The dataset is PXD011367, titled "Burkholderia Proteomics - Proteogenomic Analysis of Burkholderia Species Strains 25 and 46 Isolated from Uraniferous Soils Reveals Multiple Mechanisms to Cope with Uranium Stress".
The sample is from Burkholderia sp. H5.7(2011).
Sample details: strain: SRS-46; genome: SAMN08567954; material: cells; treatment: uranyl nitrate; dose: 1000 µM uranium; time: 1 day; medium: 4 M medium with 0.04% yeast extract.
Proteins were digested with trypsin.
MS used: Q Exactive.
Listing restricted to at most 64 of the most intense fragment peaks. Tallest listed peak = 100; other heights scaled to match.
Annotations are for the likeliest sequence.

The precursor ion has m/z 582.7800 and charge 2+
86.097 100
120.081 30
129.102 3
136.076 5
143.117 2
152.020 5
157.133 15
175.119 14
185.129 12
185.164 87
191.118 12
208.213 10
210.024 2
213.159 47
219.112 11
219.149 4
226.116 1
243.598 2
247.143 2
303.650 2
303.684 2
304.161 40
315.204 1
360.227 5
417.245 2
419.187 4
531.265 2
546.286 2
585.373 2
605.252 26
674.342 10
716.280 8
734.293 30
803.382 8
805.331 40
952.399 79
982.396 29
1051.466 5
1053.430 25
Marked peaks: 86.10 (Imm-L/I), 120.08 (Imm-F), 175.12 (y1), 185.16 (a2), 191.12 (internal FA-28), 213.16 (b2), 219.11 (internal FA), 219.15 (internal VF-28), 247.14 (internal VF), 304.16 (y2), 360.23 (b3), 419.19 (y3), 605.25 (y5), 716.28 (y6-18), 734.29 (y6), 805.33 (y7), 952.40 (y8), 1051.47 (y9)
Peptide: IVFAEGEDER (confidence 99%)
PTMs: none | Mass error: -0.4 ppm | Cleavages seen: 8 of 9 | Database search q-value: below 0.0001 | Measured neutral mass: 1163.545 Da